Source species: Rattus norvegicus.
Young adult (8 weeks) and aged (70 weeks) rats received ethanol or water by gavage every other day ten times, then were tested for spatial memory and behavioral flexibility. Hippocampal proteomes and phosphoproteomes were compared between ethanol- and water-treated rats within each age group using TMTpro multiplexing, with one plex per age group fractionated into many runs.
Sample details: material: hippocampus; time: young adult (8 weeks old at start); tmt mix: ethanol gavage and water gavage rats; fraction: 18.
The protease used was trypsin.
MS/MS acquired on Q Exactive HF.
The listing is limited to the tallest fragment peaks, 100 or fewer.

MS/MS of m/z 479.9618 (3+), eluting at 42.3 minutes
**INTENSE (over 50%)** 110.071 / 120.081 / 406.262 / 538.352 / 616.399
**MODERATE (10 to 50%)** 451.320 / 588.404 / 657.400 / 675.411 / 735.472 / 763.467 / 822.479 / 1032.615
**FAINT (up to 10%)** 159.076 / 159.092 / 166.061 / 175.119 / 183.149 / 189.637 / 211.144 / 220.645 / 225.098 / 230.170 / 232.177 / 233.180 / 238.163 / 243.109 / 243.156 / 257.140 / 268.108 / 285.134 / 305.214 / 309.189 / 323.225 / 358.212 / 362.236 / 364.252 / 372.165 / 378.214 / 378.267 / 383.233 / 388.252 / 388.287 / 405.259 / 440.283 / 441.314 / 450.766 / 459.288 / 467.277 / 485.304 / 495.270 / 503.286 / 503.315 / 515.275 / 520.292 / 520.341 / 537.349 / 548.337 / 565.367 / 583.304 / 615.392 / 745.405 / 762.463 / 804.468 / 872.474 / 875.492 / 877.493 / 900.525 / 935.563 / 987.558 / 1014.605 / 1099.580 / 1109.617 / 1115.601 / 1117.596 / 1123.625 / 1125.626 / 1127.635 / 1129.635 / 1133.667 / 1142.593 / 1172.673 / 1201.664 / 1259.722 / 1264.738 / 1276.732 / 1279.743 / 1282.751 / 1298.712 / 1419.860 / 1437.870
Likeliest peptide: [TMTpro]-TPLFHSK[TMTpro] 0.99
Modified residues: a TMTpro tag on the N-terminus and a TMTpro tag on K7; Formula: C55[13C]14H110N12[15N]4O16; Calculated mass: 1436.8637 Da; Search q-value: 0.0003; From protein: Semaphorin-7A (Sema7a, A6J4Y5); Order not fixed by the main ion series: none
Peak assignments:
* 110.071 = immonium H
* 538.352 = y2
* 406.262 = b1
* 616.399 = b3
* 120.081 = immonium F
* 675.411 = y3
* 763.467 = b4
* 451.320 = y1
* 735.472 = a4
* 657.400 = y3-18
* 588.404 = a3
* 1032.615 = y6
* 822.479 = y4
* 305.214 = cleaved tag
* 285.134 = internal FH
* 1437.870 = precursor
* 225.098 = internal HS
* 257.140 = internal FH-28
* 211.144 = internal PL
* 987.558 = b6
* 804.468 = y4-18
* 503.315 = b2
* 520.341 = y2-18
* 378.267 = a1
* 1014.605 = y6-18
* 183.149 = internal PL-28
* 495.270 = internal PLFH
* 900.525 = b5
* 450.766 = b5^2
* 358.212 = internal PLF
* 485.304 = b2-18
* 372.165 = internal FHS
* 935.563 = y5